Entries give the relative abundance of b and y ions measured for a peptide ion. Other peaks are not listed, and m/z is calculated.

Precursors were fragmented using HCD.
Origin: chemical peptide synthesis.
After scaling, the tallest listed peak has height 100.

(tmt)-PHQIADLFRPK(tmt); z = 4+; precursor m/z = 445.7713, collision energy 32
232.6446 | 13 <b2^2>; 237.1679 | 2 <y2^2>; 296.6739 | 55 <b3^2>; 315.2184 | 1 <y3^2>; 327.2230 | 2 <b1>; 353.2159 | 8 <b4^2>;
376.2757 | 5 <y1>; 388.7527 | 7 <y4^2>; 445.2947 | 50 <y5^2>; 446.2479 | 15 <b6^2>; 464.2819 | 54 <b2>; 473.3285 | 21 <y2>;
485.2874 | 1 <y10^3>; 502.8082 | 33 <y6^2>; 538.3267 | 100 <y7^2>; 592.3405 | 16 <b3>; 594.8687 | 61 <y8^2>; 658.8980 | 16 <y9^2>

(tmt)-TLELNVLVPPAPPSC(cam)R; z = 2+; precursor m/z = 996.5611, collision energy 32
175.1190 | 8 <y1>; 331.2179 | 27 <b1>; 335.1496 | 3 <y2>; 441.2185 | 1 <y8^2>; 444.3019 | 17 <b2>; 519.2344 | 3 <y4>;
547.2948 | 1 <y10^2>; 573.3445 | 48 <b3>; 616.2872 | 26 <y5>; 686.4286 | 22 <b4>; 687.3243 | 2 <y6>; 784.3770 | 10 <y7>;
800.4716 | 55 <b5>; 881.4298 | 100 <y8>; 899.5400 | 46 <b6>; 980.4982 | 13 <y9>

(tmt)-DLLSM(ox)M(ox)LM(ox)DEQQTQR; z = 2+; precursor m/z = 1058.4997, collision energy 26
175.1190 | 36 <y1>; 303.1775 | 12 <y2>; 345.1971 | 68 <b1>; 404.2252 | 17 <y3>; 458.2812 | 44 <b2>; 532.2838 | 13 <y4>;
571.3653 | 80 <b3>; 658.3973 | 29 <b4>; 660.3423 | 33 <y5>; 789.3849 | 100 <y6>; 805.4327 | 14 <b5>; 886.4048 | 4 <y14^2>;
904.4119 | 19 <y7>; 952.4681 | 10 <b6>; 1065.5521 | 8 <b7>; 1164.5314 | 6 <y9>; 1327.6145 | 12 <b9>; 1456.6571 | 5 <b10>

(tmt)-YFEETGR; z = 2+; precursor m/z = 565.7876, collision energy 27
175.1190 | 30 <y1>; 232.1404 | 5 <y2>; 333.1881 | 100 <y3>; 393.2336 | 26 <b1>; 462.2307 | 35 <y4>; 540.3019 | 10 <b2>;
591.2733 | 8 <y5>; 669.3445 | 48 <b3>; 738.3417 | 28 <y6>; 798.3871 | 93 <b4>; 899.4348 | 26 <b5>; 956.4563 | 26 <b6>

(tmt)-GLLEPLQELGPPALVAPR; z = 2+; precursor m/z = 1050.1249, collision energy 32
175.1190 | 3 <y1>; 272.1717 | 13 <y2>; 287.1917 | 12 <b1>; 343.2088 | 14 <y3>; 400.2757 | 35 <b2>; 442.2773 | 5 <y4>;
513.3598 | 39 <b3>; 555.3613 | 4 <y5>; 642.4024 | 100 <b4>; 723.4512 | 2 <y7>; 729.4274 | 1 <y14^2>; 739.4551 | 4 <b5>;
820.5040 | 13 <y8>; 852.5392 | 6 <b6>; 877.5254 | 16 <y9>; 980.5978 | 7 <b7>; 990.6095 | 12 <y10>; 1109.6404 | 9 <b8>;
1119.6521 | 6 <y11>; 1222.7245 | 6 <b9>; 1247.7107 | 4 <y12>; 1279.7460 | 7 <b10>; 1360.7947 | 1 <y13>; 1457.8475 | 18 <y14>;
1586.8900 | 2 <y15>

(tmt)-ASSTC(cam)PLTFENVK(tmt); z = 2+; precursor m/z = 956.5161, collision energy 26
301.2073 | 50 <b1>; 376.2757 | 100 <y1>; 388.2393 | 31 <b2>; 475.2714 | 26 <b3>; 475.3441 | 28 <y2>; 576.3190 | 45 <b4>;
588.8449 | 6 <y8^2>; 589.3871 | 56 <y3>; 668.8602 | 5 <y9^2>; 718.4297 | 27 <y4>; 736.3497 | 99 <b5>; 833.4025 | 4 <b6>;
865.4981 | 44 <y5>; 946.4865 | 33 <b7>; 966.5458 | 38 <y6>; 1047.5342 | 28 <b8>; 1079.6299 | 5 <y7>; 1176.6826 | 98 <y8>;
1194.6027 | 12 <b9>; 1323.6453 | 25 <b10>; 1336.7133 | 26 <y9>; 1536.7566 | 28 <b12>; 1611.8250 | 19 <y12>

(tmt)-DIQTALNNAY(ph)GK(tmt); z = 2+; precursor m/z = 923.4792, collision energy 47
345.1971 | 100 <b1>; 376.2757 | 9 <y1>; 433.2972 | 15 <y2>; 458.2812 | 24 <b2>; 586.3398 | 26 <b3>; 676.3268 | 4 <y3>;
687.3875 | 14 <b4>; 747.3640 | 3 <y4>; 758.4246 | 11 <b5>; 861.4069 | 2 <y5>; 871.5087 | 3 <b6>; 985.5516 | 2 <b7>;
1099.5945 | 1 <b8>

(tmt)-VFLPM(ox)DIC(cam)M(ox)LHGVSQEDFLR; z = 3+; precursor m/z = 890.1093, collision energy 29
175.1190 | 17 <y1>; 329.2386 | 21 <b1>; 435.2714 | 34 <y3>; 476.3070 | 17 <b2>; 550.2984 | 10 <y4>; 589.3911 | 66 <b3>;
594.2938 | 31 <y10^2>; 650.8359 | 3 <y11^2>; 679.3409 | 3 <y5>; 724.3536 | 3 <y12^2>; 804.3689 | 7 <y13^2>; 807.3995 | 7 <y6>;
809.9033 | 10 <b11^2>; 833.4792 | 7 <b5>; 838.4140 | 10 <b12^2>; 860.9109 | 14 <y14^2>; 887.9482 | 7 <b13^2>; 894.4316 | 41 <y7>;
948.5062 | 28 <b6>; 993.5000 | 21 <y8>; 995.4935 | 3 <b15^2>; 1040.4685 | 7 <y17^2>; 1050.5215 | 100 <y9>; 1061.5903 | 14 <b7>;
1117.5283 | 7 <b17^2>; 1187.5803 | 52 <y10>; 1221.6210 | 3 <b8>; 1300.6644 | 14 <y11>; 1368.6564 | 3 <b9>; 1481.7404 | 7 <b10>

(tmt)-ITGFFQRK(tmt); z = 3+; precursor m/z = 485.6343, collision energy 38
266.6920 | 5 <y2^2>; 330.7213 | 7 <y3^2>; 343.2543 | 28 <b1>; 376.2757 | 79 <y1>; 404.2556 | 5 <y4^2>; 444.3019 | 16 <b2>;
477.7898 | 2 <y5^2>; 501.3234 | 84 <b3>; 506.3005 | 9 <y6^2>; 540.3136 | 9 <b7^2>; 556.8243 | 63 <y7^2>; 648.3918 | 100 <b4>;
795.4603 | 23 <b5>; 807.5038 | 5 <y4>; 923.5188 | 5 <b6>; 1011.5937 | 2 <y6>; 1112.6414 | 7 <y7>

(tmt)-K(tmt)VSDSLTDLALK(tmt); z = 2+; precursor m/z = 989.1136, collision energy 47
376.2757 | 86 <y1>; 445.2814 | 5 <y6^2>; 489.3598 | 41 <y2>; 544.8394 | 7 <b6^2>; 545.3395 | 2 <y8^2>; 560.3969 | 20 <y3>;
587.4281 | 100 <b1>; 595.3633 | 4 <b7^2>; 652.8768 | 32 <b8^2>; 673.4810 | 22 <y4>; 686.4965 | 20 <b2>; 773.5286 | 9 <b3>;
788.5079 | 4 <y5>; 888.5555 | 56 <b4>; 889.5556 | 15 <y6>; 975.5875 | 12 <b5>; 1088.6716 | 4 <b6>; 1089.6716 | 4 <y8>;
1189.7192 | 3 <b7>; 1304.7462 | 26 <b8>

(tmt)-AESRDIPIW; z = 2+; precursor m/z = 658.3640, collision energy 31
205.0972 | 24 <y1>; 301.2073 | 15 <b1>; 318.1812 | 5 <y2>; 337.1952 | 5 <b4^2>; 394.7086 | 100 <b5^2>; 415.2340 | 35 <y3>;
430.2499 | 25 <b2>; 451.2507 | 46 <b6^2>; 499.7770 | 56 <b7^2>; 528.3181 | 20 <y4>; 556.3191 | 83 <b8^2>; 788.4100 | 49 <b5>;
886.4781 | 36 <y7>; 901.4941 | 28 <b6>; 1015.5208 | 19 <y8>; 1111.6309 | 26 <b8>

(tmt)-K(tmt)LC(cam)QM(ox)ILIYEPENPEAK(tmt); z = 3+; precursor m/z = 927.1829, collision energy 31
337.2077 | 8 <y4^2>; 376.2757 | 15 <y1>; 394.2292 | 3 <y5^2>; 430.7751 | 3 <b3^2>; 447.3128 | 18 <y2>; 494.8043 | 7 <b4^2>;
507.2769 | 25 <y7^2>; 568.3220 | 29 <b5^2>; 571.7982 | 2 <y8^2>; 576.3555 | 6 <y3>; 587.4281 | 4 <b1>; 624.8641 | 51 <b6^2>;
673.4082 | 64 <y4>; 681.4061 | 96 <b7^2>; 700.5121 | 2 <b2>; 737.9481 | 69 <b8^2>; 787.4511 | 26 <y5>; 819.4798 | 21 <b9^2>;
860.5428 | 1 <b3>; 884.0011 | 37 <b10^2>; 896.4736 | 2 <y13^2>; 916.4937 | 7 <y6>; 988.6014 | 3 <b4>; 997.0488 | 2 <b12^2>;
1013.5465 | 100 <y7>; 1054.0702 | 2 <b13^2>; 1135.6368 | 4 <b5>; 1142.5891 | 19 <y8>; 1248.7208 | 4 <b6>; 1305.6525 | 31 <y9>;
1361.8049 | 6 <b7>; 1418.7365 | 13 <y10>; 1474.8890 | 7 <b8>; 1531.8206 | 4 <y11>; 1637.9523 | 3 <b9>; 1766.9949 | 5 <b10>

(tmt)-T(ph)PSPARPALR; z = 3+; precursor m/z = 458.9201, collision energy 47
175.1190 | 100 <y1>; 228.6501 | 7 <y4^2>; 288.2030 | 7 <y2>; 306.7007 | 2 <y5^2>; 342.2192 | 8 <y6^2>; 359.2401 | 12 <y3>;
390.7456 | 20 <y7^2>; 411.1842 | 10 <b1>; 434.2616 | 12 <y8^2>; 456.2929 | 74 <y4>; 482.7880 | 22 <y9^2>; 780.4839 | 2 <y7>;
867.5159 | 1 <y8>; 964.5687 | 1 <y9>